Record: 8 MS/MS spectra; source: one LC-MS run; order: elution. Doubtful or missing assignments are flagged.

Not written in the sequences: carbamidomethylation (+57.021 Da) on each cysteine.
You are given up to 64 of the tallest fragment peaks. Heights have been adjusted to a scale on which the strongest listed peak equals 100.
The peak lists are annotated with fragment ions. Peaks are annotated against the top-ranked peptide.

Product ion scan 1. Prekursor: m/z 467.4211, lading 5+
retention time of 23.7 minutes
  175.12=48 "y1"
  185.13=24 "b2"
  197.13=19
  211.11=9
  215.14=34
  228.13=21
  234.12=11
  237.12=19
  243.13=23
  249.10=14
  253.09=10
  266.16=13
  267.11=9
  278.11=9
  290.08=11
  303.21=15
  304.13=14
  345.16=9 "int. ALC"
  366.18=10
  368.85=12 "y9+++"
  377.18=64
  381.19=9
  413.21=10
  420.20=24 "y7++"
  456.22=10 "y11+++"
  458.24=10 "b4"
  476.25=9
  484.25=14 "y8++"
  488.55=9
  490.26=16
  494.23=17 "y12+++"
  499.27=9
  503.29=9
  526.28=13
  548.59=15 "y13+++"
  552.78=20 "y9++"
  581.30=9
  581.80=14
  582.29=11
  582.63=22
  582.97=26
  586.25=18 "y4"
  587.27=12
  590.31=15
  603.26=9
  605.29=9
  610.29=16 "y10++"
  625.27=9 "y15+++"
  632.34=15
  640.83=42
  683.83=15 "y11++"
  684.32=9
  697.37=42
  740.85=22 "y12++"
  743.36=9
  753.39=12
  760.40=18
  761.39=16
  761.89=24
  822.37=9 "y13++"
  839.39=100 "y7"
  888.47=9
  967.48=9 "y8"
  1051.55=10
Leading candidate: IALCETYNFDHKPGVCNHR isolated at M+2
Assignment confidence: 98%

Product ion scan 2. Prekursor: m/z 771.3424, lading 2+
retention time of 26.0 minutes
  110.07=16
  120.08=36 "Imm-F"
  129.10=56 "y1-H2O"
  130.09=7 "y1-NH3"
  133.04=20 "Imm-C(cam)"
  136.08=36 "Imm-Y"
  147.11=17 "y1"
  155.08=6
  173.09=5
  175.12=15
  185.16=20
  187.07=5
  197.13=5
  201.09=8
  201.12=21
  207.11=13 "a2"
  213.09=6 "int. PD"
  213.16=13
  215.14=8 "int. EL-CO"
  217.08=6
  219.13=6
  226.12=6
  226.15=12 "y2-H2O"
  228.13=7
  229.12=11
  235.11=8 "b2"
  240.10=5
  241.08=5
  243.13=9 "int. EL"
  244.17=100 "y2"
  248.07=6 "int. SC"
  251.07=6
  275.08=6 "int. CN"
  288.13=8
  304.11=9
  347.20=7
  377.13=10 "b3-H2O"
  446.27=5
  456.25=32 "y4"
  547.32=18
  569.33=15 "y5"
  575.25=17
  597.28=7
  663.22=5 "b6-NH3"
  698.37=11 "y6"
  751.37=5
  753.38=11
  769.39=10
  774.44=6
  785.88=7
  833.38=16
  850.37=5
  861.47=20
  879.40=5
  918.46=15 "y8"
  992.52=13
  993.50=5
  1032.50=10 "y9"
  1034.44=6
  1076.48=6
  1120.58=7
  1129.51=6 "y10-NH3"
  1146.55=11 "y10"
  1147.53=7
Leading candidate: FSCNNGYELPDPK isolated at M+1
Assignment confidence: 99%

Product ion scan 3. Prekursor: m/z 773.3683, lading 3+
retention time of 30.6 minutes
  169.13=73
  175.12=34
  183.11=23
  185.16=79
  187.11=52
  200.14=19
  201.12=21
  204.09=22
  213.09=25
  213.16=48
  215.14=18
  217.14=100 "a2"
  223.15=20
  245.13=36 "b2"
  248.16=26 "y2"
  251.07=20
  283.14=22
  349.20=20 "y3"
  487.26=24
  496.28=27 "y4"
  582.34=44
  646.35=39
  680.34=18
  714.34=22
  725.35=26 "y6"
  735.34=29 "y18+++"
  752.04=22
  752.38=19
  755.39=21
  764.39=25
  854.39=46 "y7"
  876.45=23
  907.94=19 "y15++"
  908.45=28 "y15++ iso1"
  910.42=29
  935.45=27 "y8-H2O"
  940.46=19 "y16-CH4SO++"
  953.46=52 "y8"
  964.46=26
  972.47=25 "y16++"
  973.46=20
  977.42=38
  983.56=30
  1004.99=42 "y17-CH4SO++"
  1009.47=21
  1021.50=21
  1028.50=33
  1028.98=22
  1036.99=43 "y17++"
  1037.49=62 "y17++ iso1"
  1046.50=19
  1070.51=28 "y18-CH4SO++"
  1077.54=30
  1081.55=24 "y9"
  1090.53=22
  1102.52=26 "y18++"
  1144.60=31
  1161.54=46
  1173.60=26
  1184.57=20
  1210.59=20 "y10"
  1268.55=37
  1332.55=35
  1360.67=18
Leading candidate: IMEETM(+15.99)KEVEKVENDFTTK isolated at M+1
Assignment confidence: 99%

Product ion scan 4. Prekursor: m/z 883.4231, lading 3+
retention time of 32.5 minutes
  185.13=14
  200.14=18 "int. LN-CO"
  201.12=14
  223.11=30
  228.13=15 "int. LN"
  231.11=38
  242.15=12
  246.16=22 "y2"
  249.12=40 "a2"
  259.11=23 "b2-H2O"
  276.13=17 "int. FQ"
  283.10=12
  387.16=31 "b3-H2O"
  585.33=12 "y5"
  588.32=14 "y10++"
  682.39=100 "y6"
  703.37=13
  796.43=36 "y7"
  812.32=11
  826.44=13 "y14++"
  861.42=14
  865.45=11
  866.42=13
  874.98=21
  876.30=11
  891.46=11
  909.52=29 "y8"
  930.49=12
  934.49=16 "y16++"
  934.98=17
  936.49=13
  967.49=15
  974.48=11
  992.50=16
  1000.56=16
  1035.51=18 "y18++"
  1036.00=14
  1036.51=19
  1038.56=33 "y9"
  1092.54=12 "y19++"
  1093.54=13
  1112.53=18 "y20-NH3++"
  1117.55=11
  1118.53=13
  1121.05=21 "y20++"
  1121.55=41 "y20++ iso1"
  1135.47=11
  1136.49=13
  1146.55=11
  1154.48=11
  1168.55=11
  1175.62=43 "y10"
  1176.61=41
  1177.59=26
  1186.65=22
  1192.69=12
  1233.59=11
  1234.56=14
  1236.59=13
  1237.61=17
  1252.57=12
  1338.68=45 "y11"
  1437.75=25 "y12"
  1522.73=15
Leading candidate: EFQGNSDSETIVYHELNPPIEAR isolated at M+3
Assignment confidence: 98%

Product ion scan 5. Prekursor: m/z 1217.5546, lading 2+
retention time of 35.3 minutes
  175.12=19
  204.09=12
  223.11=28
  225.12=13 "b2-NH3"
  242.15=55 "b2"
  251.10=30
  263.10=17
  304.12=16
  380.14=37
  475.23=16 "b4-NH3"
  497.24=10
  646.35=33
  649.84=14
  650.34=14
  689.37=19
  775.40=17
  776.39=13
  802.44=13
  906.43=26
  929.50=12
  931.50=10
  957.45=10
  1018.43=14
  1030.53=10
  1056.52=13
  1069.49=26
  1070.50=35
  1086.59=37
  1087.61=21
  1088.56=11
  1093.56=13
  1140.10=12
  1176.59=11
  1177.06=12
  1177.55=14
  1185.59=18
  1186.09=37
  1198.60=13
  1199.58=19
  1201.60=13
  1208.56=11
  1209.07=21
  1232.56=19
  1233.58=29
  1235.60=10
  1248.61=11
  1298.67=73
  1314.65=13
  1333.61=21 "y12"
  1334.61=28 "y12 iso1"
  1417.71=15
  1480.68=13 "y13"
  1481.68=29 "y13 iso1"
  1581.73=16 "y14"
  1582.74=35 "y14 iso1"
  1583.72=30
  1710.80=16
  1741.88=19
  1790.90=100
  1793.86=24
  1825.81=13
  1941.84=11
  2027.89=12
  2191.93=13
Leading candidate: LQYSDDGATFSYYMEAGQSVAK isolated at M+3
Assignment confidence: 60%
Other possibilities: other (40%)

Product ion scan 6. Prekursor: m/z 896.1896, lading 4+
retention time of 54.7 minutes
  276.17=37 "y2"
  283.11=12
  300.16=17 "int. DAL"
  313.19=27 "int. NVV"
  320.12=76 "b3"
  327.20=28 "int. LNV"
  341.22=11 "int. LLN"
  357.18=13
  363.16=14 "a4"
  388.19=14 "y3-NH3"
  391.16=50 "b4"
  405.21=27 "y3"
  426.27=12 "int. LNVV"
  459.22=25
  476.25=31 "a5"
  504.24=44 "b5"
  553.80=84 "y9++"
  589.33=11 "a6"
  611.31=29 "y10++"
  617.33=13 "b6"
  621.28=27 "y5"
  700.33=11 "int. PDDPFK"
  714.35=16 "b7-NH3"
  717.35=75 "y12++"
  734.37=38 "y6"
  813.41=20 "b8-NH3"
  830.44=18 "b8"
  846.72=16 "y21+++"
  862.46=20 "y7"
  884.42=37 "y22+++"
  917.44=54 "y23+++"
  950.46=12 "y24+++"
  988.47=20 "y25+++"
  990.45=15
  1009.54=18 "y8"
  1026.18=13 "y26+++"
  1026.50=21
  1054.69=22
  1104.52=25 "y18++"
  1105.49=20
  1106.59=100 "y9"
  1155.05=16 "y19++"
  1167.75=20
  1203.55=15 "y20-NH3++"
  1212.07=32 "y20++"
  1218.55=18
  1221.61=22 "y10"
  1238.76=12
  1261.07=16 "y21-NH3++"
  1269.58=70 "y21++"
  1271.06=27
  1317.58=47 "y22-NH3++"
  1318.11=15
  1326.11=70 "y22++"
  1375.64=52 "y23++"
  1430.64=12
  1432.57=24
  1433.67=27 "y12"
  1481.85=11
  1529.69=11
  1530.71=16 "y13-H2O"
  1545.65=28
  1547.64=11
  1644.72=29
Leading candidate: GFDALLNVVLDNTTECLRDPDDPFKLTDETR isolated at M+2
Assignment confidence: 99%

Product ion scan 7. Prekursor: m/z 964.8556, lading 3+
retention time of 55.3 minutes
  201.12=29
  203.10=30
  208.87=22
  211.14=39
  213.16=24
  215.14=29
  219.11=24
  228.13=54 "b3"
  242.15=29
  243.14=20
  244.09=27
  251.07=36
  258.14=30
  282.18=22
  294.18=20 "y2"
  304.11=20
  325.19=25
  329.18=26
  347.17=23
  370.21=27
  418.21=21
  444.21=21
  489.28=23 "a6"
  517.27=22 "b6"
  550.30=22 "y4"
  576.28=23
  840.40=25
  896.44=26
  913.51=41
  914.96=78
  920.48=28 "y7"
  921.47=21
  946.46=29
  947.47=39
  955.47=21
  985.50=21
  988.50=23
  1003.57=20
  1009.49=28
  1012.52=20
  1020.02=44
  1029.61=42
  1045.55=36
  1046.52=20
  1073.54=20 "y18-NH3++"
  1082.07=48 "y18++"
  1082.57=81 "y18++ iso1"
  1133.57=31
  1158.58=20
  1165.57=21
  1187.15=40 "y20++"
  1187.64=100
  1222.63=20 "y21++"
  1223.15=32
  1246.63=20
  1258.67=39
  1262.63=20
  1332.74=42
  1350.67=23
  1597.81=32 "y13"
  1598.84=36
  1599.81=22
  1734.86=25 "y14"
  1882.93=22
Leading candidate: GAVFAAPLPLAFHSFTTQIEQLQQFK isolated at M+3
Assignment confidence: 75%
Other possibilities: GAVFAAPLPLAFHSFTTQIEQ(+0.98)LQQFK isolated at M+2 (5%); GAVFAAPLPLAFHSFTTQ(+0.98)IEQLQQFK isolated at M+2 (5%)
Either deamidation, or the instrument picked a heavier isotope.

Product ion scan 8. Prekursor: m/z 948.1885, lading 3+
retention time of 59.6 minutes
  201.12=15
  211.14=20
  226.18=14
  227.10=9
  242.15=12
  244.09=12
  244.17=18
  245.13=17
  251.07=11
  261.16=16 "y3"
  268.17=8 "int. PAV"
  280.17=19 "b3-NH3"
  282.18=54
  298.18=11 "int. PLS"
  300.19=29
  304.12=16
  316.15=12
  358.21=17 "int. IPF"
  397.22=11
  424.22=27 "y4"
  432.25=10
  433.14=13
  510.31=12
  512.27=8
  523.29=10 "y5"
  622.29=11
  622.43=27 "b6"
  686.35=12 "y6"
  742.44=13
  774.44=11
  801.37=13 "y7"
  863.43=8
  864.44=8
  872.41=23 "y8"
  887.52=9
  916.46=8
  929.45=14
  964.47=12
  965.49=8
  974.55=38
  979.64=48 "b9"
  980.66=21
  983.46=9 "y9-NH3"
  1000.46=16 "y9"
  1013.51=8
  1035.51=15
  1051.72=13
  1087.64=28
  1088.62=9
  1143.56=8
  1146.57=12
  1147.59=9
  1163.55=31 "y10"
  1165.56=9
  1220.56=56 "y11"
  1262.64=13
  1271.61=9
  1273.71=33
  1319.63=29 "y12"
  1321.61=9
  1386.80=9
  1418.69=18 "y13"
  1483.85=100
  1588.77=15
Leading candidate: KPAVLIPFLPLSFVVGYQADYVYGGK isolated at M+1
Assignment confidence: 99%

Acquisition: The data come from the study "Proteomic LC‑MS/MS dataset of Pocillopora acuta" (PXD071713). Sample origin: Pocillopora acuta. The sample: material: whole larvae (pool of 10); time: stage 4 settler. Digest: trypsin. The fragmentation method was HCD, and the measurements were made on Q Exactive HF.